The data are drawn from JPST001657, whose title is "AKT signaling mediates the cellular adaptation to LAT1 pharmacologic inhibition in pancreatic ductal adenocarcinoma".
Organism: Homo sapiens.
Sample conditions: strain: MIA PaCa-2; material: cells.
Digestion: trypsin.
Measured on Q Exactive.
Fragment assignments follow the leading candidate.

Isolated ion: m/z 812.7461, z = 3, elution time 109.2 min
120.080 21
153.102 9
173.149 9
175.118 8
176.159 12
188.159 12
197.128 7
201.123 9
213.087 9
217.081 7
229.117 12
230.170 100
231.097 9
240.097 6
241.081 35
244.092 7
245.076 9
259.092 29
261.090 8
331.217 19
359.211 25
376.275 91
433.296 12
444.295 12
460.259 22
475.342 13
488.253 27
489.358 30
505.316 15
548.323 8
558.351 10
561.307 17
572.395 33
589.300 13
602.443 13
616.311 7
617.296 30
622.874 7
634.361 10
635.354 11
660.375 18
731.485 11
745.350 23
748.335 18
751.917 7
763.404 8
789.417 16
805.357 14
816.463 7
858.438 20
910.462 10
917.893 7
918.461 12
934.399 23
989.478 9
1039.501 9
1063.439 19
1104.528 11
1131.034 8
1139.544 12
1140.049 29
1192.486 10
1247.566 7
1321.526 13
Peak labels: 201.12 int(EV-CO) | 229.12 int(EV) | 230.17 whole tag | 231.10 int(EE-CO) | 241.08 int(EE-H2O) | 259.09 int(EE) | 261.09 int(EM) | 331.22 a1 | 359.21 b1 | 376.28 y1 | 444.30 y5^2 | 460.26 a2 | 488.25 b2 | 489.36 y2 | 558.35 y7^2 | 589.30 a3 | 602.44 y3 | 617.30 b3 | 622.87 y8^2 | 731.49 y4 | 748.34 b4 | 751.92 y10^2 | 805.36 b5 | 910.46 y13^2 | 917.89 b13^2 | 934.40 b6 | 1039.50 y15^2 | 1063.44 b7 | 1192.49 b8 | 1321.53 b9
Leading candidate: (+229.16)-EEEMGEEEEVEREIIK(+229.16) (confident)
PTMs: a TMT 6/10/11-plex tag on the N-terminus and a TMT 6/10/11-plex tag on K16 | Matched intensity: 61% | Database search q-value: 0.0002 | From protein: Chromodomain-helicase-DNA-binding protein 4 (CHD4, Q14839) | Location: 1289-1304 | Neutral mass: 2435.216 Da | Order not fixed by the main ion series: V10-E11